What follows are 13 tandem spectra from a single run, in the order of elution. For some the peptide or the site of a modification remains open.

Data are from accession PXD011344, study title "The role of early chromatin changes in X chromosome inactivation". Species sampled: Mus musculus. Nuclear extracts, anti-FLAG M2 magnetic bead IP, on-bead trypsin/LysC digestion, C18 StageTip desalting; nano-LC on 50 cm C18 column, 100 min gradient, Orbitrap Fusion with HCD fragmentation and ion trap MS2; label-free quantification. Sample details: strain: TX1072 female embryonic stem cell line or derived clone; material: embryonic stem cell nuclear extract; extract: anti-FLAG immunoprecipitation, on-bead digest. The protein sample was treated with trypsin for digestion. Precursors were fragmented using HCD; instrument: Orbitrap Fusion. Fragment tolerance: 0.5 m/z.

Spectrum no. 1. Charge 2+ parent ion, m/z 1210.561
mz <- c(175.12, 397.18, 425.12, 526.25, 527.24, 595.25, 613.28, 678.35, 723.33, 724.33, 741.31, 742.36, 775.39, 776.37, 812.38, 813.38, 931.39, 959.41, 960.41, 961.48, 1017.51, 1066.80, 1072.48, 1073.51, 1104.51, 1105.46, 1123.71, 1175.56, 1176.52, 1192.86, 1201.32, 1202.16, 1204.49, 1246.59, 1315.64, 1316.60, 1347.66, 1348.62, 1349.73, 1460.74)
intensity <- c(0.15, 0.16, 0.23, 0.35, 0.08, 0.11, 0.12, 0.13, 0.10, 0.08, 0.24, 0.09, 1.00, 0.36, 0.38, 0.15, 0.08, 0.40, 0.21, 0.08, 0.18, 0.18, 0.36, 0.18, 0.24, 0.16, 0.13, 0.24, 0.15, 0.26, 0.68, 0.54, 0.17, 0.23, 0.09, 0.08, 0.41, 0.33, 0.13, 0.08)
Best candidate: [Carbamyl]-MNHTSQAFITAASGGQPPNYER
Confidence in the match: 0.70
Measured neutral mass: 2419.107 Da
Identified fragments:
- 678.35: y(5)
- 775.39: y(6)
- 1017.51: y(9)
- 1104.51: y(10)
- 1175.56: y(11)
- 1246.59: y(12)
- 1347.66: y(13)
- 1460.74: y(14)
- 1066.80: y(20)++
- 527.24: b(4)
- 813.38: b(7)
- 1073.51: b(9)
- 175.12: y(1) or b(1)
- 960.41: b(8) or y(8)
- 1123.71: y(21)++ or b(21)++
- 1201.32: precursor-H2O++
- 776.37: y(6) iso1
- 1105.46: y(10) iso1
- 1176.52: y(11) iso1
- 1348.62: y(13) iso1

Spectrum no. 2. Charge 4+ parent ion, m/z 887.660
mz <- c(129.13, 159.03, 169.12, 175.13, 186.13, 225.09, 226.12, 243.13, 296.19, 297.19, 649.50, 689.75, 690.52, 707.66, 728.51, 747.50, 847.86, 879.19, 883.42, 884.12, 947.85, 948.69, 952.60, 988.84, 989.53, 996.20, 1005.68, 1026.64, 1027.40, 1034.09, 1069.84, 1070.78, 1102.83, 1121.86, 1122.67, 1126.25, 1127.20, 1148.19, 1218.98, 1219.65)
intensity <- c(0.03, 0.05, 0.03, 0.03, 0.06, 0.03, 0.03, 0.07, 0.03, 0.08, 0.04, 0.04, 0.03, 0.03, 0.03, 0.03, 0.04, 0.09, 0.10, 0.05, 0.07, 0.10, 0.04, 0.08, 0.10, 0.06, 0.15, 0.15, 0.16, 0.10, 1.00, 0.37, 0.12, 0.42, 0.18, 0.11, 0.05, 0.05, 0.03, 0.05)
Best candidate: ANGVEINREQWIQDAEECD[Dehydrated]RAGSVATCQAVM[Oxidation]R
Confidence in the match: 0.10
Other contenders: ANGVEINREQWIQDAEECDRAGS[Dehydrated]VATCQAVM[Oxidation]R (prob. 0.10); ANGVEINREQWIQDAEE[Dehydrated]CDRAGSVATCQAVM[Oxidation]R (prob. 0.10); ANGVEINREQWIQDAEECDRAGSVAT[Dehydrated]CQAVM[Oxidation]R (prob. 0.05)
Measured neutral mass: 3546.611 Da
Identified fragments for the leading candidate:
- 175.13: y(1)
- 847.86: y(16)++
- 947.85: y(18)++
- 1005.68: y(19)++
- 1126.25: y(21)++
- 1218.98: y(22)++
- 988.84: y(26)+++
- 1026.64: y(27)+++
- 1102.83: y(29)+++
- 1121.86: y(30)+++
- 186.13: b(2)
- 243.13: b(3)
- 649.50: b(11)++
- 169.12: b(2)-NH3
- 225.09: b(3)-H2O
- 226.12: b(3)-NH3
- 879.19: b(24)-H2O+++
- 1069.84: y(20)++ or y(28)+++
- 883.42: precursor-H2O++++
- 159.03: imm W

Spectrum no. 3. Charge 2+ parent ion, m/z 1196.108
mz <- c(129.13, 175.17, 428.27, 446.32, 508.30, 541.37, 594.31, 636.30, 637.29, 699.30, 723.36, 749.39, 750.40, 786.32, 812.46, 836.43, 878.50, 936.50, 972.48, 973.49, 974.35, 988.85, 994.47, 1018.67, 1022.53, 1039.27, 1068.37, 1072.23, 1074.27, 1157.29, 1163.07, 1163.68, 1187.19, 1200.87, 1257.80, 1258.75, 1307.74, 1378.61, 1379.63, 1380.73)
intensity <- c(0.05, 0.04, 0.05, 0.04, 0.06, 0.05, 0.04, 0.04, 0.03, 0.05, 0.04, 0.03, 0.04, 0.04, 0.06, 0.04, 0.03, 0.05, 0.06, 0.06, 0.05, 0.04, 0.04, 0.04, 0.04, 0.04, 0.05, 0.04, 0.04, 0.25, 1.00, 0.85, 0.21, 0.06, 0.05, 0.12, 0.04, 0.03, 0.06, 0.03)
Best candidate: KDALLSALSIQNYHLECNETK via the M+1 peak
Confidence in the match: 0.90
Calculated monoisotopic mass: 2389.1948 Da; Measured neutral mass: 2390.201 Da (M+1 peak)
Identified fragments:
- 594.31: y(5)
- 723.36: y(6)
- 836.43: y(7)
- 973.49: y(8)
- 1378.61: y(11)
- 1074.27: y(19)++
- 428.27: b(4)
- 541.37: b(5)
- 699.30: b(7)
- 812.46: b(8)
- 129.13: y(1)-H2O
- 974.35: y(8) iso1

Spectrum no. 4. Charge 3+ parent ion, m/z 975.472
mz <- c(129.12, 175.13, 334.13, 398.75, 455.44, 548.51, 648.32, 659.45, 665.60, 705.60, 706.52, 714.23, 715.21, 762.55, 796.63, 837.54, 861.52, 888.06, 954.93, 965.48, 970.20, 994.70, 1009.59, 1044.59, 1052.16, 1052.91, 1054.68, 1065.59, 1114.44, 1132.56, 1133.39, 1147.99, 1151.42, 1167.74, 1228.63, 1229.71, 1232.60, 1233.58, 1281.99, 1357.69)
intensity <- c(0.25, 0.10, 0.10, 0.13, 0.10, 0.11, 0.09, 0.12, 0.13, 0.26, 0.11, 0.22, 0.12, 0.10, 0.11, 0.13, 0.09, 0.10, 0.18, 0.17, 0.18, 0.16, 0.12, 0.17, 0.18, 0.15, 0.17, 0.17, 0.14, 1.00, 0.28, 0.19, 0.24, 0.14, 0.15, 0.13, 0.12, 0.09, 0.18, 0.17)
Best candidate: FSKVEDMAELTC[Trioxidation]LNEASVLHNLKER
Confidence in the match: 0.85
Calculated monoisotopic mass: 2923.4056 Da; Measured neutral mass: 2923.394 Da
Identified fragments:
- 175.13: y(1)
- 659.45: y(5)
- 796.63: y(6)
- 398.75: y(6)++
- 548.51: y(9)++
- 648.32: y(11)++
- 705.60: y(12)++
- 888.06: y(15)++
- 1044.59: y(18)++
- 1167.74: y(20)++
- 1281.99: y(22)++
- 1132.56: b(10)-H2O
- 837.54: y(14)++ or b(7)
- 1133.39: b(10)-H2O iso1

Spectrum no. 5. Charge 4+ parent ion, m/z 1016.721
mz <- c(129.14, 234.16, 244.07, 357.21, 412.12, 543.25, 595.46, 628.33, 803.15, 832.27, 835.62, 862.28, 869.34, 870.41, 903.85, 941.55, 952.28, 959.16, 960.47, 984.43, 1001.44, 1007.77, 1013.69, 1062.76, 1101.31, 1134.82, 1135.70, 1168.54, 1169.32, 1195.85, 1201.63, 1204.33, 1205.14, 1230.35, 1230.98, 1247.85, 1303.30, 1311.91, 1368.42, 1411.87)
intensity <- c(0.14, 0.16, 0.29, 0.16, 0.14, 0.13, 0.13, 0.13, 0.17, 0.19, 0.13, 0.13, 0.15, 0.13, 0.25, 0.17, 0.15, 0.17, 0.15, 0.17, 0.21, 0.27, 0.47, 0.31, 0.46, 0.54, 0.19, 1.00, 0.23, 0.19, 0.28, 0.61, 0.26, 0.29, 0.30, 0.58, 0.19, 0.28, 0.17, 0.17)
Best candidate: SSSLSVTTDFSESLQSPYTESKEVNGIHEESNPFDSK via the M+1 peak
Confidence in the match: 0.75
Other contenders: SSSLSVTTDFSESLQSPYTESKEVN[Deamidated]GIHEESNPFDSK (prob. 0.05)
Measured neutral mass: 4062.855 Da (M+1 peak)
Identified fragments for the leading candidate:
- 234.16: y(2)
- 595.46: y(10)++
- 1204.33: y(21)++
- 803.15: y(21)+++
- 1247.85: y(22)++
- 832.27: y(22)+++
- 1311.91: y(23)++
- 1368.42: y(24)++
- 1411.87: y(25)++
- 941.55: y(25)+++
- 1013.69: y(27)+++
- 1062.76: y(28)+++
- 1101.31: y(29)+++
- 1134.82: y(30)+++
- 1168.54: y(31)+++
- 1201.63: y(32)+++
- 1230.35: y(33)+++
- 129.14: y(1)-H2O
- 244.07: b(3)-H2O
- 357.21: b(4)-H2O
- 543.25: b(6)-H2O
- 959.16: b(18)++ or y(17)++

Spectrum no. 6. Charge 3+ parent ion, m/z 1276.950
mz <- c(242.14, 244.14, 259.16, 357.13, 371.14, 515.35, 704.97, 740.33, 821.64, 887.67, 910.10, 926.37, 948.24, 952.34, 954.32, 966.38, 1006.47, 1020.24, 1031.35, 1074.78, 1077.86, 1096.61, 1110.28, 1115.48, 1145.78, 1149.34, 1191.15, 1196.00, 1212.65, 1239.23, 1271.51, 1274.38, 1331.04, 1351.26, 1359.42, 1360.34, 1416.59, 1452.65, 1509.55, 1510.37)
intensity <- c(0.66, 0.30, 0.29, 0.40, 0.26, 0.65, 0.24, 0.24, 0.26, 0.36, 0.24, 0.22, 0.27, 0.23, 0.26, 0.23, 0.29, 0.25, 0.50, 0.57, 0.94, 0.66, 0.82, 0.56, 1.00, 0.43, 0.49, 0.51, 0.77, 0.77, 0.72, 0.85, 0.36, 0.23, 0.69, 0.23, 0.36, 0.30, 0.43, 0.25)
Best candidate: GALQDGPTADANGLASVAASSAERSPGTSMN[Deamidated]GLEEPSIAK
Confidence in the match: 0.35
Measured neutral mass: 3827.828 Da
Identified fragments:
- 515.35: y(5)
- 952.34: y(18)++
- 1031.35: y(20)++
- 1074.78: y(21)++
- 1110.28: y(22)++
- 1145.78: y(23)++
- 1196.00: y(24)++
- 1239.23: y(25)++
- 1274.38: y(26)++
- 1331.04: y(27)++
- 1359.42: y(28)++
- 1416.59: y(29)++
- 1452.65: y(30)++
- 1509.55: y(31)++
- 1096.61: y(34)+++
- 242.14: b(3)
- 740.33: b(8)
- 926.37: b(10)
- 1149.34: b(25)++
- 954.32: b(22)-H2O++

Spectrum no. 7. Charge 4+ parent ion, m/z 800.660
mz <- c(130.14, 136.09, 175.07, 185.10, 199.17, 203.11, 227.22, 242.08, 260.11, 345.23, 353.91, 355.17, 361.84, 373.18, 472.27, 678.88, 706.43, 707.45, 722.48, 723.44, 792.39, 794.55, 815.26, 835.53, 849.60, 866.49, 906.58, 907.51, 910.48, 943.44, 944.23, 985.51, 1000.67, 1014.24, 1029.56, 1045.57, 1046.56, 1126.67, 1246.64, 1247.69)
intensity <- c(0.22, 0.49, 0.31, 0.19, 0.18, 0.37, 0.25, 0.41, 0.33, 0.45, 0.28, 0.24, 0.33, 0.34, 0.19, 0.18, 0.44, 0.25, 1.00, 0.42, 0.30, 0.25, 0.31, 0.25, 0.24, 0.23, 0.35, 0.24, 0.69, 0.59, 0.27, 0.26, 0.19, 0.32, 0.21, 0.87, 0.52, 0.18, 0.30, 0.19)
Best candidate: no reliable match
Measured neutral mass: 3198.611 Da

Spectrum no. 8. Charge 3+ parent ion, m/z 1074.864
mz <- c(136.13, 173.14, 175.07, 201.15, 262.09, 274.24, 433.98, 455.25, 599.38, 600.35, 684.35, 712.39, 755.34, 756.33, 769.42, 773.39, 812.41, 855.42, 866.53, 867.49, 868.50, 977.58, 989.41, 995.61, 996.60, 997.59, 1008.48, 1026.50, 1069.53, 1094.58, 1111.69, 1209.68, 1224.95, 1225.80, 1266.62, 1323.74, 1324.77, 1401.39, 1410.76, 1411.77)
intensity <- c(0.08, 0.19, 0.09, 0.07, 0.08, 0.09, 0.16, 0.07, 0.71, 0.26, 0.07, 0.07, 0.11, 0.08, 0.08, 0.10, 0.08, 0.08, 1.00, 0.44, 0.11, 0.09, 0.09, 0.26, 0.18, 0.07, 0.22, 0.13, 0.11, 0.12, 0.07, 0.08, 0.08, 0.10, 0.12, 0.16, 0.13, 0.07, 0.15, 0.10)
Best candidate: TQGSVSAAAGPVGGGGGAMGGLASGGDVEPGLPVEVR via the M+1 peak
Confidence in the match: 0.70
Measured neutral mass: 3221.570 Da (M+1 peak)
Identified fragments:
- 175.07: y(1)
- 274.24: y(2)
- 599.38: y(5)
- 712.39: y(6)
- 769.42: y(7)
- 866.53: y(8)
- 433.98: y(8)++
- 995.61: y(9)
- 1094.58: y(10)
- 1209.68: y(11)
- 1266.62: y(12)
- 1323.74: y(13)
- 1410.76: y(14)
- 855.42: y(18)++
- 1224.95: y(28)++
- 773.39: b(9)
- 1026.50: b(12)
- 977.58: y(9)-H2O
- 455.25: b(5)-H2O
- 684.35: b(8)-H2O
- 755.34: b(9)-H2O
- 812.41: b(10)-H2O
- 1008.48: b(12)-H2O
- 1401.39: b(34)-H2O++
- 600.35: y(5) iso1
- 867.49: y(8) iso1
- 996.60: y(9) iso1
- 1324.77: y(13) iso1
- 1411.77: y(14) iso1

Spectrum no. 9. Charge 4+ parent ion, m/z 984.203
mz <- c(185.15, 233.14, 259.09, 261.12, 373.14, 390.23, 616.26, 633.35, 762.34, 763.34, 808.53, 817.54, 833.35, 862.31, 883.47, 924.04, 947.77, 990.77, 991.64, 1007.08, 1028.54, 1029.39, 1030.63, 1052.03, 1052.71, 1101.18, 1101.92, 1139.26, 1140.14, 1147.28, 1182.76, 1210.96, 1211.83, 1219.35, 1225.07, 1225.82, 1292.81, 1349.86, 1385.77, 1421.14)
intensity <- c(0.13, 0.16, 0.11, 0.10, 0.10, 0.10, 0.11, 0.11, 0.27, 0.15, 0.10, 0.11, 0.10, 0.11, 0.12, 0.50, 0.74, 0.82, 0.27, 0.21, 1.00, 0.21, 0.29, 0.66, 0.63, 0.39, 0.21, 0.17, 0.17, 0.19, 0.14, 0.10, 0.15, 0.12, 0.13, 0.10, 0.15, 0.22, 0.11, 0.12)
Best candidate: EMEENFALEAANYEDTIGRLQDEIQNM[Oxidation]KEEMAR
Confidence in the match: 0.50
Other contenders: EMEENFALEAANYQDTIGRLQDEIQNM[Oxidation]KEEMAR via the M+1 peak (prob. 0.20); EMEENFALEAANYQDTIGRLQDEIQNMKEEM[Oxidation]AR via the M+1 peak (prob. 0.10); EMEENFALEAAN[Deamidated]YQDTIGRLQDEIQNM[Oxidation]KEEMAR (prob. 0.05)
Measured neutral mass: 3932.783 Da
Identified fragments for the leading candidate:
- 1147.28: y(19)++
- 1211.83: y(20)++
- 1385.77: y(23)++
- 924.04: y(23)+++
- 1421.14: y(24)++
- 947.77: y(24)+++
- 990.77: y(25)+++
- 1028.54: y(26)+++
- 261.12: b(2)
- 390.23: b(3)
- 616.26: b(5)-NH3
- 762.34: b(6)-H2O
- 833.35: b(7)-H2O
- 233.14: a(2)
- 633.35: b(5) or y(10)++

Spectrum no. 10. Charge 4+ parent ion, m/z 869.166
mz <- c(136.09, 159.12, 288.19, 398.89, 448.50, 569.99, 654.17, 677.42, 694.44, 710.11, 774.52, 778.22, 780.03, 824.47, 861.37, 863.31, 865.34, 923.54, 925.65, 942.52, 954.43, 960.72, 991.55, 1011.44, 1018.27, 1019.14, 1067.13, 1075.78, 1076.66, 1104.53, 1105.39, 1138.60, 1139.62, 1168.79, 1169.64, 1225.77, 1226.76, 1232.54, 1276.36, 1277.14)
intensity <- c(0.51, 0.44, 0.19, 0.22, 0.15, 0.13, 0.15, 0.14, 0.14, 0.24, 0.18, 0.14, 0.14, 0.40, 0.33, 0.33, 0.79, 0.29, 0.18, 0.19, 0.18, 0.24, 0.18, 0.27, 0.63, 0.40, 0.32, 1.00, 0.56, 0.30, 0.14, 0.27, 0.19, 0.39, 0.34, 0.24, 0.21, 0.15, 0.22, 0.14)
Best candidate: YPIEHGIITNWDDM[Oxidation]EKIWHHTFYNELR
Confidence in the match: 0.25
Other contenders: YPIEHGIITNWDDMEKIWH[Oxidation]HTFYNELR (prob. 0.20); YPIEHGIITNWDDMEKIWHH[Oxidation]TFYNELR (prob. 0.20); YPIEHGIITNWDDMEKIW[Oxidation]HHTFYNELR (prob. 0.05)
Measured neutral mass: 3472.635 Da
Identified fragments for the leading candidate:
- 288.19: y(2)
- 694.44: y(5)
- 942.52: y(7)
- 960.72: y(14)++
- 1018.27: y(15)++
- 1075.78: y(16)++
- 1168.79: y(17)++
- 1225.77: y(18)++
- 1276.36: y(19)++
- 991.55: y(23)+++
- 1104.53: y(26)+++
- 923.54: b(8)
- 1138.60: b(10)
- 569.99: b(10)++
- 778.22: b(13)++
- 677.42: y(5)-NH3
- 136.09: imm Y
- 159.12: imm W
- 1139.62: b(10) iso1

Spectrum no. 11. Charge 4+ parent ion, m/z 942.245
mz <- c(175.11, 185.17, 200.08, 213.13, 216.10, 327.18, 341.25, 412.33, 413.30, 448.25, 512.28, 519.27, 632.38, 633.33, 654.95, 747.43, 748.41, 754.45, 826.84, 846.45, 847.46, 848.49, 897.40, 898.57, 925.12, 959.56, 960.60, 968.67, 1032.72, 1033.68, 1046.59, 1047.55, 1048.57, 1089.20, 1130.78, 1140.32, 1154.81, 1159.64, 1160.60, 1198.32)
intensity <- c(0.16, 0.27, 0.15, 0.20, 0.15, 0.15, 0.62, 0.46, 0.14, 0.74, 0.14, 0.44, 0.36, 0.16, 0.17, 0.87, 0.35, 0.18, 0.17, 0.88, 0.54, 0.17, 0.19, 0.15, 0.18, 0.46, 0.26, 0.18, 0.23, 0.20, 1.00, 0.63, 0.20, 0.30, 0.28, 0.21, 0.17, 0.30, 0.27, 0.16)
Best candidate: LVQAPLDADGDNVLQEKEQITISQLSLVDLAGSER via the M+1 peak
Confidence in the match: 0.85
Calculated monoisotopic mass: 3763.9480 Da; Measured neutral mass: 3764.951 Da (M+1 peak)
Identified fragments:
- 175.11: y(1)
- 448.25: y(4)
- 519.27: y(5)
- 632.38: y(6)
- 747.43: y(7)
- 846.45: y(8)
- 959.56: y(9)
- 1046.59: y(10)
- 1159.64: y(11)
- 213.13: b(2)
- 341.25: b(3)
- 412.33: b(4)
- 654.95: b(13)++
- 968.67: b(18)++
- 1032.72: b(19)++
- 1089.20: b(20)++
- 1130.78: b(21)-H2O++
- 185.17: a(2)
- 413.30: b(4) iso1
- 633.33: y(6) iso1
- 748.41: y(7) iso1
- 847.46: y(8) iso1
- 960.60: y(9) iso1
- 1047.55: y(10) iso1
- 1160.60: y(11) iso1

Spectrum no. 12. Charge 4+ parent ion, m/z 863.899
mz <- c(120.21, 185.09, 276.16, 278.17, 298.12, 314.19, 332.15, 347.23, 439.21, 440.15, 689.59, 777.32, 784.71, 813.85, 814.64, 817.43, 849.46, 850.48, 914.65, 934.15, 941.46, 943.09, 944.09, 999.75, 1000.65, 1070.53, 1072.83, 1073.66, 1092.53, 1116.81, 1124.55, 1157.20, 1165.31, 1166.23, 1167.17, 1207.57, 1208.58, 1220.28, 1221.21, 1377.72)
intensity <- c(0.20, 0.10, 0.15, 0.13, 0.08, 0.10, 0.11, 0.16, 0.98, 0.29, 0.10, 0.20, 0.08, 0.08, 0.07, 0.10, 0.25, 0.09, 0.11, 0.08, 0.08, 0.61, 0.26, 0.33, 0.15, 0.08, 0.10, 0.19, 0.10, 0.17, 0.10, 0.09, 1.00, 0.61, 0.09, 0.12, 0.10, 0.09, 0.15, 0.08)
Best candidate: FRC[Dioxidation]PEALFQPSFLGMESCGIHETTFNSIMK
Confidence in the match: 0.35
Measured neutral mass: 3451.567 Da
Identified fragments:
- 278.17: y(2)
- 941.46: y(8)
- 1070.53: y(9)
- 1207.57: y(10)
- 1377.72: y(12)
- 689.59: y(12)++
- 914.65: y(16)++
- 943.09: y(17)++
- 999.75: y(18)++
- 1072.83: y(19)++
- 1116.81: y(20)++
- 1165.31: y(21)++
- 777.32: y(21)+++
- 439.21: b(3)
- 849.46: b(7)
- 1124.55: b(9)
- 934.15: y(17)-H2O++
- 1220.28: y(22)-H2O++
- 276.16: a(2)
- 784.71: y(14)++ or b(13)++
- 440.15: b(3) iso1
- 850.48: b(7) iso1
- 1208.58: y(10) iso1

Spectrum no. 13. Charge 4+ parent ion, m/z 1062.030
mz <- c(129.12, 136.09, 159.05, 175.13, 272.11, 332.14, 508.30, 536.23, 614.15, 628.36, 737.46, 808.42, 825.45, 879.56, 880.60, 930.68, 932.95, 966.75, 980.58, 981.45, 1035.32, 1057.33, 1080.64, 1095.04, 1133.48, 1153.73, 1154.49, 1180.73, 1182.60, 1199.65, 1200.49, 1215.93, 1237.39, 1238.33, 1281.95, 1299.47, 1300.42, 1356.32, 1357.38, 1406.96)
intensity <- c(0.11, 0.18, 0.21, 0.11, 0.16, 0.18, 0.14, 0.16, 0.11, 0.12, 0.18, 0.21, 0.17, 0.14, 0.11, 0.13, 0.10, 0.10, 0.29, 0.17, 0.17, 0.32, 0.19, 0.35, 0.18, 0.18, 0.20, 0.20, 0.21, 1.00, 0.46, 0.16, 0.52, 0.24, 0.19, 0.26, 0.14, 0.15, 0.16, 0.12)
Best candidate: YSVWIGGSILASLSTFQQM[Oxidation]WISKQ[Deamidated]EYDESGPSIVHRK
Confidence in the match: 0.30
Other contenders: YSVWIGGSILASLSTFQQ[Deamidated]M[Oxidation]WISKQEYDESGPSIVHRK (prob. 0.15); YSVWIGGSILASLSTFQQM[Oxidation]WISKQEYDESGPSIVHR[Deamidated]K (prob. 0.15); YSVWIGGSILASLSTFQ[Deamidated]QM[Oxidation]WISKQEYDESGPSIVHRK (prob. 0.10)
Measured neutral mass: 4244.091 Da
Identified fragments for the leading candidate:
- 980.58: y(9)
- 1080.64: y(18)++
- 1154.49: y(19)++
- 1281.95: y(21)++
- 1057.33: y(27)+++
- 1095.04: y(28)+++
- 1180.73: y(31)+++
- 1199.65: y(32)+++
- 1299.47: y(34)+++
- 536.23: b(4)
- 129.12: y(1)-H2O
- 332.14: b(3)-H2O
- 508.30: a(4)
- 136.09: imm Y
- 159.05: imm W
- 981.45: y(9) iso1